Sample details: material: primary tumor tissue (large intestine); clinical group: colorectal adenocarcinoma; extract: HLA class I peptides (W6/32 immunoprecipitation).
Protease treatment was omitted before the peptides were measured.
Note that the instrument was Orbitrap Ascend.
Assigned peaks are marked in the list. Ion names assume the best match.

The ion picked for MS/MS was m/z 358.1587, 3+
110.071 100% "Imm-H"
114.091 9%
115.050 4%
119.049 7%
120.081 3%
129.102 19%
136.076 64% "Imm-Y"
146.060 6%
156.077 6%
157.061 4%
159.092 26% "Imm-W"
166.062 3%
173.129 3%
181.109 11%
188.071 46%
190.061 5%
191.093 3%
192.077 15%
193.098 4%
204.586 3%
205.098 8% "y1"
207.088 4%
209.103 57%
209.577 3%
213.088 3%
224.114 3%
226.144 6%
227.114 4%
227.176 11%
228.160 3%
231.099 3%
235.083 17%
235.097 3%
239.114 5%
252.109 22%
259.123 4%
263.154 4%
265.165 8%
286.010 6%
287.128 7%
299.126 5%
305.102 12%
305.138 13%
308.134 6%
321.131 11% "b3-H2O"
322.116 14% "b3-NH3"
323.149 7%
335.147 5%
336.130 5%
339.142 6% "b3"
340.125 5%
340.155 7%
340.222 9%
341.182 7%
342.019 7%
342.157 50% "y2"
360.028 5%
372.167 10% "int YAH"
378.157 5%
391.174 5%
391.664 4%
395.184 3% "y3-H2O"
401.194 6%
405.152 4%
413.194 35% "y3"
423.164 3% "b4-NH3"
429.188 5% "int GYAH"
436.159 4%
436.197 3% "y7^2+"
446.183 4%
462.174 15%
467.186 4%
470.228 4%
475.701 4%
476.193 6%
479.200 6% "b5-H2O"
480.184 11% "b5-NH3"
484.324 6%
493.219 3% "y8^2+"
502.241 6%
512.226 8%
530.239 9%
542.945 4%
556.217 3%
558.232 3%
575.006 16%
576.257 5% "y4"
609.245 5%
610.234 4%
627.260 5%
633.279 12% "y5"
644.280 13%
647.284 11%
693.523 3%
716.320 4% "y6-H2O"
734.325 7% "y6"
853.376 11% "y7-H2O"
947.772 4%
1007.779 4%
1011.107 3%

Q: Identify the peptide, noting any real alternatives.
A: {"SNHTGYAHW": "99%"}

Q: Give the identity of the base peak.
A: The ion at m/z 110.071 is Imm-H, corresponding to the immonium ion of histidine.